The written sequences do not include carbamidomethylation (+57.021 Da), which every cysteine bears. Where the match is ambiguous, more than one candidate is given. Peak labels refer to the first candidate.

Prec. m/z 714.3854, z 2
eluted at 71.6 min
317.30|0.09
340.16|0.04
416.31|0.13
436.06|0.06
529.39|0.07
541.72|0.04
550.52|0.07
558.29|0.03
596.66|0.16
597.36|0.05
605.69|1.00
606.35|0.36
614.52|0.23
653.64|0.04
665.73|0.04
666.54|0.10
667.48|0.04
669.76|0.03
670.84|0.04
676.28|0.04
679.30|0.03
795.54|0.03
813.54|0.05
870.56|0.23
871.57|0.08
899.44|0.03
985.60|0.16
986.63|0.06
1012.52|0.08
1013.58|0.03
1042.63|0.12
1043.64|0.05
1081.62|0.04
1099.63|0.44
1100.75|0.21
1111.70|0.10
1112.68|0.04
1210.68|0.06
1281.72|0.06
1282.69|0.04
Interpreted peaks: {"y3 +GLK": 317.30, "y4 +V": 416.31, "y5 +I": 529.39, "y6 +H": 666.54, "y7 +F": 813.54, "y8 +G": 870.56, "y8++": 436.06, "y9 +N(deam)": 985.60, "y10 +G": 1042.63, "y11 +G": 1099.63, "y11++": 550.52, "y12++ +Q": 614.52, "y13++ +L": 670.84, "b6": 558.29, "b9 +GFH": 899.44, "b10 +I": 1012.52, "b11 +V": 1111.70, "b13 +GL": 1281.72, "y7-H2O": 795.54, "y11-H2O": 1081.62, "y12-NH3": 1210.68, "b7-H2O": 597.36, "y6 13C": 667.48, "y8 13C": 871.57, "y9 13C": 986.63, "b10 13C": 1013.58, "y10 13C": 1043.64, "y11 13C": 1100.75, "b11 13C": 1112.68, "b13 13C": 1282.69}
Leading candidate: SLQGGN(deam)GFHIVGLK - 99%
Modifications: deamidation on N6
Elemental formula: C64H102N18O19
Monoisotopic mass: 1426.7569 Da
Intensity explained: 61%
Cleavages seen: 12 of 13
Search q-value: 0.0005
Protein: DUF1410 domain-containing protein (mhp446, Q600K9)
Species: Mesomycoplasma hyopneumoniae

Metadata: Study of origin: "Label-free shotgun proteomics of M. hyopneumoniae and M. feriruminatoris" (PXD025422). Species listed for the study: Mesomycoplasma hyopneumoniae 232 and Mycoplasma feriruminatoris. Experimental condition: strain: 232; material: cells; medium: Hayflick medium without glucose with 0.5% sodium pyruvate; time: 48 h growth. Digestion was done with trypsin. Fragment spectra were generated by CID and measured on LTQ Orbitrap Velos. Low-resolution MS/MS; allow 0.5 m/z on fragment masses.